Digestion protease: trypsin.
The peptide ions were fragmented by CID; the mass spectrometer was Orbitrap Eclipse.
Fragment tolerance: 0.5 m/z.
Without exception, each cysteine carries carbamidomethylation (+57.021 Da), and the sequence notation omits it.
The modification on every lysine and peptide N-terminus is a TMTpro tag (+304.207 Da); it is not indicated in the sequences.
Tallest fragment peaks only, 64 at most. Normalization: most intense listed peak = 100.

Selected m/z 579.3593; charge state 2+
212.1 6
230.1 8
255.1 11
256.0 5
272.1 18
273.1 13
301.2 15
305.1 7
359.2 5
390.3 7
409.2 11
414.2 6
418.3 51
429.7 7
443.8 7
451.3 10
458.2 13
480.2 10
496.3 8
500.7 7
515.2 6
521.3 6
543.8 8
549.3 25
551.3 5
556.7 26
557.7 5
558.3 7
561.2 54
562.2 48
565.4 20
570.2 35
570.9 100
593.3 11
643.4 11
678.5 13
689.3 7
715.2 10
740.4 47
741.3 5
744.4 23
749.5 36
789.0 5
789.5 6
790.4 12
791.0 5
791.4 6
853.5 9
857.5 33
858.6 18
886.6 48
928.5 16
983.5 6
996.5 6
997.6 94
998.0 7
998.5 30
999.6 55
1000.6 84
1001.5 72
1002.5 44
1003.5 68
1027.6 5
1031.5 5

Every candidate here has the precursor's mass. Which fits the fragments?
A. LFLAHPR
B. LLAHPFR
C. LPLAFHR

Option A.

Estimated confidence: high, 99%
Ion assignments: 272.1 [y2]; 409.2 [y3]; 480.2 [y4]; 593.3 [y5]; 740.4 [y6]; 418.3 [b1]; 565.4 [b2]; 678.5 [b3]; 749.5 [b4]; 886.6 [b5]; 255.1 [y2-NH3]; 390.3 [a1]; 570.2 [p-H2O++]; 741.3 [y6 M+1]